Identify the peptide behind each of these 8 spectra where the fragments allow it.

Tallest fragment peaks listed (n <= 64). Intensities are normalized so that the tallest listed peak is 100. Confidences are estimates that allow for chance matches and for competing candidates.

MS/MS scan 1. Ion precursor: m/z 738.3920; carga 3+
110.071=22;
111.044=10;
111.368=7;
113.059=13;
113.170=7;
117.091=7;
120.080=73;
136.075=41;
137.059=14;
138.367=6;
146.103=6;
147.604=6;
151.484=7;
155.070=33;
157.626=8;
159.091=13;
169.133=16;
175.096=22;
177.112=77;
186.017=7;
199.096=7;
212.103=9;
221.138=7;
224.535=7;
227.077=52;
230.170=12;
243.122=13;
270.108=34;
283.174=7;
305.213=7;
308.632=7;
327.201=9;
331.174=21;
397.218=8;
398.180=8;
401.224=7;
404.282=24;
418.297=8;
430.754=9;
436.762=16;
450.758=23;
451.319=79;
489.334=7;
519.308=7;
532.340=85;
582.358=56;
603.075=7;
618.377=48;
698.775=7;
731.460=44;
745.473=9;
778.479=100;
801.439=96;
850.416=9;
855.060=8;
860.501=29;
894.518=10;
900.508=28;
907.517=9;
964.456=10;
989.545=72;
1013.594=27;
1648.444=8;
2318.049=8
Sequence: [+304.2071]-LAELEEFINGPNNAHIQ
Confidence: firm
Share of listed intensity explained: 23%; Cleavages seen: 9 of 16; Species: Rattus norvegicus; Observed mass: 2212.154 Da; Order not shown by the fragments: F7-I8, G10-A14, H15-Q17
Peak annotations:
| m/z | ion |
|---|---|
| 120.08 | imm(F) |
| 989.55 | b6 |
| 618.38 | b3 |
| 731.46 | b4 |
| 860.50 | b5 |
| 110.07 | imm(H) |
| 964.46 | y9 |
| 850.42 | y8 |
| 397.22 | y3 |
| 418.30 | b1 |
| 489.33 | b2 |
| 305.21 | intact tag |

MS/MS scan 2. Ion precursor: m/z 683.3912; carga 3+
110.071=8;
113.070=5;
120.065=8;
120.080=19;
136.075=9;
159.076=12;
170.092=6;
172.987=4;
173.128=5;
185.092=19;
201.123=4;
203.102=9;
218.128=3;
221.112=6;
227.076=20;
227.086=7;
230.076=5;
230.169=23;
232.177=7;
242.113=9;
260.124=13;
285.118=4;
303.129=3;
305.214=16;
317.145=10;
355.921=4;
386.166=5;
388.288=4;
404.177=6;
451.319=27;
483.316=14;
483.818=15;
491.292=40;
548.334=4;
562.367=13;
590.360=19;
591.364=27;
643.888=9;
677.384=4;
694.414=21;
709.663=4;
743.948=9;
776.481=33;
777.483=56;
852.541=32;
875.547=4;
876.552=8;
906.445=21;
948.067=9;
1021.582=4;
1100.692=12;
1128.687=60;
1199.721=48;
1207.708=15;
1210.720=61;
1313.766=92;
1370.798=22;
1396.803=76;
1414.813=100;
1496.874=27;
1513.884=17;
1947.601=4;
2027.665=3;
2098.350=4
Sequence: [+304.2071]-K[+304.2071]DLYANTVLSGGTT
Confidence: firm
Share of listed intensity explained: 51%; Cleavages seen: 9 of 13; Observed mass: 2047.152 Da; Order not shown by the fragments: K1-D2, L9-G12
Peak annotations:
| m/z | ion |
|---|---|
| 1414.81 | b7 |
| 1313.77 | b6 |
| 1396.80 | b7-H2O |
| 1128.69 | b4 |
| 1199.72 | b5 |
| 852.54 | b2 |
| 591.36 | b5-H2O^2 |
| 1513.88 | b8 |
| 305.21 | intact tag |
| 483.82 | b3^2 isotope |
| 483.32 | b3^2 |
| 260.12 | y3-H2O |
| 159.08 | internal-GT |
| 1100.69 | a4 |
| 317.15 | y4-H2O |
| 136.08 | imm(Y) |
| 203.10 | y2-H2O |
| 120.07 | y1 |
| 221.11 | y2 |
| 404.18 | y5-H2O |
| 173.13 | internal-TV-CO |
| 201.12 | internal-TV |
| 677.38 | p-H2O^3 |
| 303.13 | internal-SGGT |

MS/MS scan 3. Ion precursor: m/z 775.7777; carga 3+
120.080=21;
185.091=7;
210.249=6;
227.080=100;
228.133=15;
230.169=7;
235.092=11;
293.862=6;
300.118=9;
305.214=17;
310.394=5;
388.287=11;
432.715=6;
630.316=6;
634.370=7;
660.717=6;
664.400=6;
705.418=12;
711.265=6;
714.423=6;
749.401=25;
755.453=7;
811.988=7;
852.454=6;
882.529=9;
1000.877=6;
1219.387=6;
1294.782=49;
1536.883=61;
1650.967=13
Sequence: [+304.2071]-TIDDLK[+304.2071]NQILNLTTD
Confidence: fair
Observed mass: 2324.311 Da
Peak annotations:
| m/z | ion |
|---|---|
| 1536.88 | b8 |
| 1294.78 | b6 |
| 749.40 | b4 |
| 305.21 | intact tag |
| 235.09 | y2 |
| 634.37 | b3 |

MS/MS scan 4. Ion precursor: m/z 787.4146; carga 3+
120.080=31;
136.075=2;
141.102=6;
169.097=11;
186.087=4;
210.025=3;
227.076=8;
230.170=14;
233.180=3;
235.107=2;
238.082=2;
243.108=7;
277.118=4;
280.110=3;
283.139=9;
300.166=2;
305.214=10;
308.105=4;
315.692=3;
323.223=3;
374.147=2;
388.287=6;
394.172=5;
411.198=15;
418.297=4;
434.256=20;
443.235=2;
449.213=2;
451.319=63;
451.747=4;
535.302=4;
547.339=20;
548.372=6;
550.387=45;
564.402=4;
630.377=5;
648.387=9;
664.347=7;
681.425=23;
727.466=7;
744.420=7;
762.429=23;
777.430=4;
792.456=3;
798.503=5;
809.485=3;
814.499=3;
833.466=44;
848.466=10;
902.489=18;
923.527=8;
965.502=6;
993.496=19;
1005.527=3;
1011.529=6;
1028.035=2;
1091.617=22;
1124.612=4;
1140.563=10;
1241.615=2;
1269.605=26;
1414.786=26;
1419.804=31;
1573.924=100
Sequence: [+304.2071]-EITNAC[+57.0215]FEPANQMVK[+304.2071]
Confidence: firm
Share of listed intensity explained: 60%; Cleavages seen: 13 of 14; Observed mass: 2359.222 Da; Order not shown by the fragments: P9-A10
Peak annotations:
| m/z | ion |
|---|---|
| 451.32 | y1 |
| 550.39 | y2 |
| 833.47 | b5 |
| 120.08 | imm(F) |
| 1269.61 | b8 |
| 681.43 | y3 |
| 762.43 | b4 |
| 1091.62 | y7 |
| 547.34 | b2 |
| 434.26 | b1 |
| 993.50 | b6 |
| 411.20 | internal-PANQ |
| 169.10 | internal-PA |
| 305.21 | intact tag |
| 1140.56 | b7 |
| 648.39 | b3 |
| 283.14 | internal-PAN |
| 923.53 | y5 |
| 744.42 | b4-H2O |
| 243.11 | internal-NQ |
| 141.10 | internal-PA-CO |
| 965.50 | a6 |
| 630.38 | b3-H2O |
| 308.11 | internal-C[+57.0215]F |
| 277.12 | internal-FE |
| 186.09 | internal-NA |
| 280.11 | internal-C[+57.0215]F-CO |
| 809.49 | y4 |
| 792.46 | y4-NH3 |
| 374.15 | internal-NQM |
| 1241.62 | a8 |

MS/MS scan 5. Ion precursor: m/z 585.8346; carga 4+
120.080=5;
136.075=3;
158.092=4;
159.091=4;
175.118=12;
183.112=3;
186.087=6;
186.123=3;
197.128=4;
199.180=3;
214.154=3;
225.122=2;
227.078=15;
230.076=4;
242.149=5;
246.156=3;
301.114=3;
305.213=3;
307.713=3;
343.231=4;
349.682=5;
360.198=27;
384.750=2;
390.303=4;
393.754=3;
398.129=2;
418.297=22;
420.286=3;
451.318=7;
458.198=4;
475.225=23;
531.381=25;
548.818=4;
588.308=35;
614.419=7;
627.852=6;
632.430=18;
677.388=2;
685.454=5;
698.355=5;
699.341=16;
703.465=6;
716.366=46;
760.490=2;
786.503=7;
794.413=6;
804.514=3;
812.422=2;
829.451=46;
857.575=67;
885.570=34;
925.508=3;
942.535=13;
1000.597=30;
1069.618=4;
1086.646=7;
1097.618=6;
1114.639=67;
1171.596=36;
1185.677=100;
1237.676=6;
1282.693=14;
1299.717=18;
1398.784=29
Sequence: unassigned
Observed mass: 2339.309 Da

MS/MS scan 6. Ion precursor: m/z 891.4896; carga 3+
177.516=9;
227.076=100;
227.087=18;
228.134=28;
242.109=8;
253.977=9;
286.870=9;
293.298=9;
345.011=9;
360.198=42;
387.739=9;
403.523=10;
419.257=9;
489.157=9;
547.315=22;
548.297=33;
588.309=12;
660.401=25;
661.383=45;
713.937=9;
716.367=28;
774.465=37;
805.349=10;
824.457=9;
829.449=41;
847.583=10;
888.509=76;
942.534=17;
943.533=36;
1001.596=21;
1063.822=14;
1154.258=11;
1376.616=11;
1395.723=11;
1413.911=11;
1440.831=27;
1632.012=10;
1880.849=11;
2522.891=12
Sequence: [+304.2071]-NQ[+0.9840]ILNLTTDNANILLQIDNAR
Confidence: good
Not ruled out: [+304.2071]-N[+0.9840]QILNLTTDNANILLQIDNAR, speculative
The site of the modification is ambiguous.
Share of listed intensity explained: 47%; Cleavages seen: 11 of 20; Species: Homo sapiens; Observed mass: 2671.447 Da; Order not shown by the fragments: T7-I13, I17-D18, N19-R21
Peak annotations (best match):
| m/z | ion |
|---|---|
| 888.51 | b5 |
| 661.38 | b3 |
| 360.20 | y3 |
| 829.45 | y7 |
| 774.47 | b4 |
| 548.30 | b2 |
| 228.13 | internal-LN |
| 716.37 | y6 |
| 1001.60 | b6 |
| 942.53 | y8 |
| 588.31 | y5 |
| 419.26 | b1 |

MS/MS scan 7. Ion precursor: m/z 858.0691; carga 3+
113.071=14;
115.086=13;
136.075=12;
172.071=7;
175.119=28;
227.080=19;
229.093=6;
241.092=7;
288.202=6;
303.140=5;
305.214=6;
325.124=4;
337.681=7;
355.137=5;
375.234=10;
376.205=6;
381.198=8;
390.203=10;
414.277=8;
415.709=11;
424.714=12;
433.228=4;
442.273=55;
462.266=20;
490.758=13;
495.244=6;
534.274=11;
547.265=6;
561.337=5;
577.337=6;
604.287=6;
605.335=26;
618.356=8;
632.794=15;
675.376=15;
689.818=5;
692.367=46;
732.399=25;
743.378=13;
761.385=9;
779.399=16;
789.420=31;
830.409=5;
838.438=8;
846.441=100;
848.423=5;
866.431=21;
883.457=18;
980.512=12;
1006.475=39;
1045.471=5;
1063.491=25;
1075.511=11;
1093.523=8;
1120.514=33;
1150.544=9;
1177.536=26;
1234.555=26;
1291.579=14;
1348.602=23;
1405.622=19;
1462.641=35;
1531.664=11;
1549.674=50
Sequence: [+304.2071]-HYSSSRSGGGGGGGGC[+57.0215]GGGGGVSSLR picked at isotope +1
Confidence: firm
Share of listed intensity explained: 78%; Cleavages seen: 25 of 25; Species: Homo sapiens; Observed mass: 2571.185 Da (M+1 peak); Order not shown by the fragments: none
Peak annotations:
| m/z | ion |
|---|---|
| 846.44 | y10 |
| 442.27 | b1 |
| 1549.67 | y20 |
| 692.37 | b3 |
| 1006.48 | y11 |
| 1462.64 | y19 |
| 1120.51 | y13 |
| 789.42 | y9 |
| 175.12 | y1 |
| 1234.56 | y15 |
| 605.34 | b2 |
| 1177.54 | y14 |
| 732.40 | y8 |
| 1063.49 | y12 |
| 1348.60 | y17 |
| 866.43 | b5 |
| 462.27 | y4 |
| 1405.62 | y18 |
| 779.40 | b4 |
| 675.38 | y7 |
| 1291.58 | y16 |
| 136.08 | imm(Y) |
| 424.71 | b5-H2O^2 |
| 1531.66 | y20-H2O |
| 375.23 | y3 |
| 390.20 | b4^2 |
| 761.39 | b4-H2O |
| 618.36 | y6 |
| 414.28 | a1 |
| 381.20 | b4-H2O^2 |
| 838.44 | a5 |
| 172.07 | internal-GGG |
| 337.68 | b3-H2O^2 |
| 305.21 | intact tag |
| 229.09 | internal-GGGG |
| 288.20 | y2 |
| 577.34 | a2 |
| 848.42 | b5-H2O |
| 561.34 | y5 |

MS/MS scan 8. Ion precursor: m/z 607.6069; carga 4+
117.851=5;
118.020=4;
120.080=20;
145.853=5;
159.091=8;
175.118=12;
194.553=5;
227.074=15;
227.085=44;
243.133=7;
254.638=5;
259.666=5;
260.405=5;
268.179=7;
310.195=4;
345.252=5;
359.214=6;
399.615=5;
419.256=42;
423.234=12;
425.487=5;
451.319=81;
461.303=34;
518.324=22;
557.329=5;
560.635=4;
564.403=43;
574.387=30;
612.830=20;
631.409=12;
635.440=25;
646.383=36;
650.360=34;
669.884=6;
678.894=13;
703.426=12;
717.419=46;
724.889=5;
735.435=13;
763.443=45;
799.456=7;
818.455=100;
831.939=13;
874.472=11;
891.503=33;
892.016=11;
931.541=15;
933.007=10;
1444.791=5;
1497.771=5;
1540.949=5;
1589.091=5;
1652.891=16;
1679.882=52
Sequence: [+304.2071]-NVQALEIELQSQLALK[+304.2071] and a sodium ion in place of a proton (+21.982 Da), position not fixed by the fragments
Confidence: good
Species: Homo sapiens; Observed mass: 2426.398 Da
Peak annotations:
| m/z | ion |
|---|---|
| 451.32 | y1 |
| 1679.88 | b12 |
| 717.42 | b4 |
| 564.40 | y2 |
| 419.26 | b1 |
| 646.38 | b3 |
| 635.44 | y3 |
| 518.32 | b2 |
| 799.46 | y11^2 |

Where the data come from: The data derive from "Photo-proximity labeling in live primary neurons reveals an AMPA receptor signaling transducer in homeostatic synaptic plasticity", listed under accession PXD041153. The sample was obtained from Rattus norvegicus. The digesting enzyme was trypsin. Instrument | Orbitrap Exploris 480. Peaks come from MaxQuant's processed lists, in which most multiply charged fragments are given as 1+.